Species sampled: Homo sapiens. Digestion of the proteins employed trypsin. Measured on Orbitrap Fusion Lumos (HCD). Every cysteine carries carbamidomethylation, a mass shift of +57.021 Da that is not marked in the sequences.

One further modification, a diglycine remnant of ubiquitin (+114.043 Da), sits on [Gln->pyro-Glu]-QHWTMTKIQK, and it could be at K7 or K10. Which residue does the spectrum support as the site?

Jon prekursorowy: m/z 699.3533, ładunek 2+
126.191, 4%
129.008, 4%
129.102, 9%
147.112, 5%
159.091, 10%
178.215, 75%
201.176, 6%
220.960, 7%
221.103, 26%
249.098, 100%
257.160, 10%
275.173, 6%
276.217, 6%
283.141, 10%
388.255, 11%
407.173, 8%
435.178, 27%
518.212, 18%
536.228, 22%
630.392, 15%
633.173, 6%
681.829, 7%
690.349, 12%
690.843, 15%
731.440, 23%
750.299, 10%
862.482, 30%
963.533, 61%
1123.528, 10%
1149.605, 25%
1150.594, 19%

The site is K7, that is, [Gln->pyro-Glu]-QHWTMTK[GG]IQK. The assignment to K7 agrees with y2 at 275.173, y3 at 388.255 and b8 at 1123.528, while the assignment to K10 does not.

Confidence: almost certain
Interpreted peaks: 129.102: y1-H2O; 147.112: y1; 159.091: immonium W; 221.103: a2; 249.098: b2; 257.160: y2-H2O; 275.173: y2; 388.255: y3; 435.178: b3; 518.212: b4-H2O; 536.228: b4; 630.392: y4; 690.349: p-H2O++; 690.843: p-NH3++; 731.440: y5; 750.299: b6-H2O; 862.482: y6; 963.533: y7; 1123.528: b8; 1149.605: y8